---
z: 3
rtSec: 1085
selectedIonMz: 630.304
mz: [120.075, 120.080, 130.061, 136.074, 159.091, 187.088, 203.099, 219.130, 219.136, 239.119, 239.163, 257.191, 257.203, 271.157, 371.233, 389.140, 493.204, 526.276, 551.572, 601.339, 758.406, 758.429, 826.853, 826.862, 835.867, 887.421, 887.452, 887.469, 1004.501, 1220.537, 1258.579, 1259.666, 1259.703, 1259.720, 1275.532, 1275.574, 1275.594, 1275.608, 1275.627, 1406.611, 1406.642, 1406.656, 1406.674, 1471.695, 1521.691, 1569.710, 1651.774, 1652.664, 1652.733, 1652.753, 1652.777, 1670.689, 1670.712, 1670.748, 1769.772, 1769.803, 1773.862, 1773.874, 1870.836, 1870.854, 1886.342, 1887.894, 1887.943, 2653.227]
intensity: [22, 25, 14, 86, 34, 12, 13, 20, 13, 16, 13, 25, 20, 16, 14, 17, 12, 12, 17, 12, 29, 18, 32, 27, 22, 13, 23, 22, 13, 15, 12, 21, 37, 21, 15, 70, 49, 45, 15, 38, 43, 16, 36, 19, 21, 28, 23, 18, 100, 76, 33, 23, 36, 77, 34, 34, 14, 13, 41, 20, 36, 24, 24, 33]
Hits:
1) KGKSEVEEWSDMYTVT 0.90
Elemental formula: C82H125N19O30S
Theoretical neutral mass: 1887.8560 Da
Bonds covered: 7 of 15
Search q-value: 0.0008
Protein match: Cell adhesion molecule 1 (CADM1, Q9BY67)
Position in protein: 187-202
Observed mass: 1887.890 Da
Order not fixed by the main ion series: K1-E7, W9-D11
Labelled peaks:
* 136.074 = immonium Y
* 159.091 = immonium W
* 219.136 = y2
* 758.406 = b7
* 826.862 = b14-H2O(2+)
* 835.867 = b14(2+)
* 887.452 = b8
* 1258.579 = b11-NH3
* 1275.594 = b11
* 1406.611 = b12
* 1569.710 = b13
* 1652.733 = b14-H2O
* 1670.748 = b14
* 1769.803 = b15

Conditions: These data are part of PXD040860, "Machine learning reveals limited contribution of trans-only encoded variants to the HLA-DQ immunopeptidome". The sample was sourced from Homo sapiens. Sample conditions: run type: fraction series; strain: IHW09061; material: HLA-homozygous B lymphoblastoid cells; medium: RPMI with 15% fetal bovine serum and sodium pyruvate; extract: HLA-DQ-bound peptides (SPVL3 antibody affinity eluate); fraction: RP-HPLC fraction 22. The peptides went into the measurement without being digested by a protease. Instrument of acquisition: TripleTOF 5600.